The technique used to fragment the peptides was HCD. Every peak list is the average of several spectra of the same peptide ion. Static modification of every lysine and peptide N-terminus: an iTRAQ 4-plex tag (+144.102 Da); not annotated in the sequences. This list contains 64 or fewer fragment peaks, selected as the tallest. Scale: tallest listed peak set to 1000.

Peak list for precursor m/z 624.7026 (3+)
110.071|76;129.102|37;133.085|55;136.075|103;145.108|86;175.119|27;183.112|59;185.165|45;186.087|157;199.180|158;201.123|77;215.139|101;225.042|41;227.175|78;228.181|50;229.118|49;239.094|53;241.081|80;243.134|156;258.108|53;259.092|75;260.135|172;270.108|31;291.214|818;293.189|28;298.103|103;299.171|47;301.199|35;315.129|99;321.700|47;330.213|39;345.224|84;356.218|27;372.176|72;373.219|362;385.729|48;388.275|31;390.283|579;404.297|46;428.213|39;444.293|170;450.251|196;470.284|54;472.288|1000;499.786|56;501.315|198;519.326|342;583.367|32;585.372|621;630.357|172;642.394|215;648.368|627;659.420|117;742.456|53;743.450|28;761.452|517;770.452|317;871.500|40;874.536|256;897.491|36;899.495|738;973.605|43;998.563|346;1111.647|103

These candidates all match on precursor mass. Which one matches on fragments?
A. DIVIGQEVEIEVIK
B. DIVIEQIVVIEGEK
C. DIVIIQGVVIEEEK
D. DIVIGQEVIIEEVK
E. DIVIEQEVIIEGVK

Choice D (DIVIGQEVIIEEVK). Series b and y, matched ions: 12 for A, 5 for B, 5 for C, 16 for D and 7 for E.

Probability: 0.99
Peak annotations: tag ion (145.108); int GQ (186.087); int II-CO (199.180); int EV-CO (201.123); int IE-CO (215.139); int II (227.175); int EV (229.118); int EE-H2O (241.081); int IE (243.134); int QE (258.108); int EE (259.092); b1+ (260.135); y1+ (291.214); int IGQ (299.171); int GQE (315.129); a2+ (345.224); int IIE (356.218); int IEE (372.176); b2+ (373.219); y2+ (390.283); int IGQE (428.213); a3+ (444.293); b3+ (472.288); y3-H2O+ (501.315); y3+ (519.326); b4+ (585.372); y4-H2O+ (630.357); b5+ (642.394); y4+ (648.368); a6+ (742.456); a6+ M+1 (743.450); y5+ (761.452); b6+ (770.452); a7+ (871.500); y6+ (874.536); b7+ (899.495); y7+ (973.605); b8+ (998.563); b9+ (1111.647)